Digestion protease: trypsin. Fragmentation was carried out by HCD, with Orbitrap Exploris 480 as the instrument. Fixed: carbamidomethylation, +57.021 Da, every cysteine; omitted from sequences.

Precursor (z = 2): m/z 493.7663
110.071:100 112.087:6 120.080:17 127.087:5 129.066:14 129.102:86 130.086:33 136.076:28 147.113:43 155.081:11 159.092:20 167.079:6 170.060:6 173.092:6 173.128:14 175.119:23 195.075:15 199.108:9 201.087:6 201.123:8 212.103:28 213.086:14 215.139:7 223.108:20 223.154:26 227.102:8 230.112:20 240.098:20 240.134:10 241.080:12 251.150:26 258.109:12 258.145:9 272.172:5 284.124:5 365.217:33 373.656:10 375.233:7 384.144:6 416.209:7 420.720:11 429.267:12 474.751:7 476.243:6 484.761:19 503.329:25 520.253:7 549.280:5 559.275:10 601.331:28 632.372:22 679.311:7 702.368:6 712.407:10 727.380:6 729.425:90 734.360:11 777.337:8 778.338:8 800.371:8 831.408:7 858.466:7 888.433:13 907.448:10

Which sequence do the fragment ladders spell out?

The precursor at m/z 493.7663, charge 2+, has a neutral mass of 985.518 Da.

y fragments, read from the C-terminus, starting with one water and one proton (19.018):
y1 147.113: +128.095 = K
y ion 503.329: +356.216 = residues left unassigned
y ion 632.372: +129.043 = E
y ion 729.425: +97.053 = P
y ion 858.466: +129.041 = E
Final y -> MH+: 128.06 = Q

Putting the steps together: QEPE[356.216]K. This is not a full sequence.

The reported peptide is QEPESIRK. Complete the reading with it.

356.216 = SIR (calculated 356.217)
Its calculated mass is 985.519 Da, and the precursor gives 985.518.

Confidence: confident, 99%
Fragment matches: Imm-R-NH3 112.09; y1-H2O+ 129.10; y1-NH3+ 130.09; y1+ 147.11; a2+ 230.11; b2-H2O+ 240.10; b2-NH3+ 241.08; b2+ 258.11; y6++ 365.22; precursor-H2O++ 484.76; y4+ 503.33; y5+ 632.37; y6+ 729.43; y7+ 858.47